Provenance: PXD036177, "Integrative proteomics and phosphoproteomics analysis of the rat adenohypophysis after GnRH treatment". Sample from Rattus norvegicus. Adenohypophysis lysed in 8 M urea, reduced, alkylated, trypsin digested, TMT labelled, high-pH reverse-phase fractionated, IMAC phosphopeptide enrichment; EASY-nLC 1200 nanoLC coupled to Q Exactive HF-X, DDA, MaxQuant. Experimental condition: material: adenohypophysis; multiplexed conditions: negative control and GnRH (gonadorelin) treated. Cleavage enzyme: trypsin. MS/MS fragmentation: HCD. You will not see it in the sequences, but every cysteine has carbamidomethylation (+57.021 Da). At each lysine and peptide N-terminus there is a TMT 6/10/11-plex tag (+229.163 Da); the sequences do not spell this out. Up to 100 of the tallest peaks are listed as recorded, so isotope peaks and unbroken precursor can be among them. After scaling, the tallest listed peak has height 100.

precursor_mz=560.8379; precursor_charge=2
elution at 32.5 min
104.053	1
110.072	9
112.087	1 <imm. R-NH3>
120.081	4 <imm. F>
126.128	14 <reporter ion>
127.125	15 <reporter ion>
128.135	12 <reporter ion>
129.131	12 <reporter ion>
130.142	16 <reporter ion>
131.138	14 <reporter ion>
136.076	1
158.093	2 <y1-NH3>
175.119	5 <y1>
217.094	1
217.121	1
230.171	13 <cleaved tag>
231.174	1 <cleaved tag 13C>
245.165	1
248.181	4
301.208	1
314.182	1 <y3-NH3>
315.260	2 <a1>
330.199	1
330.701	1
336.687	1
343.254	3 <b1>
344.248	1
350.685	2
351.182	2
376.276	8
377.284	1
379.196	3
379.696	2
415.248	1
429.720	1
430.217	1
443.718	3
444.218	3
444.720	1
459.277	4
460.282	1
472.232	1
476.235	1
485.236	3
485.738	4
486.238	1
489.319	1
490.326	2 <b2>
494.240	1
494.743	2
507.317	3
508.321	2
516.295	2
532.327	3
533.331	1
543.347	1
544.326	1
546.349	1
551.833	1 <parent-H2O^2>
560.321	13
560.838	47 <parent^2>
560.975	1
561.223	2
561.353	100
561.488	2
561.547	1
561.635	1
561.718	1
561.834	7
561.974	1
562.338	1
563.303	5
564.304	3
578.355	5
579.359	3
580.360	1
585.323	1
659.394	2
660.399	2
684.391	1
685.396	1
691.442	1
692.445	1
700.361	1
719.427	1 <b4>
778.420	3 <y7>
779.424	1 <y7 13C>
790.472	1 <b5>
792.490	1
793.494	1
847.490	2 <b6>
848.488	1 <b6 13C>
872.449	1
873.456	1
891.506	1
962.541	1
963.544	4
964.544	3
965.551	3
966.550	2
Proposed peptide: IFTQAGVR
ID confidence: near certain
Mods: only the fixed ones
Elemental formula: C48[13C]4H86N13[15N]O13
Mass error: +0.8 ppm
Intensity explained: 39%
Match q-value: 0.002
Taxon: Rattus norvegicus
Neutral mass: 1119.661 Da
Peptide ends: one end was not made by the enzyme
Residues the ladder does not order: T3-Q4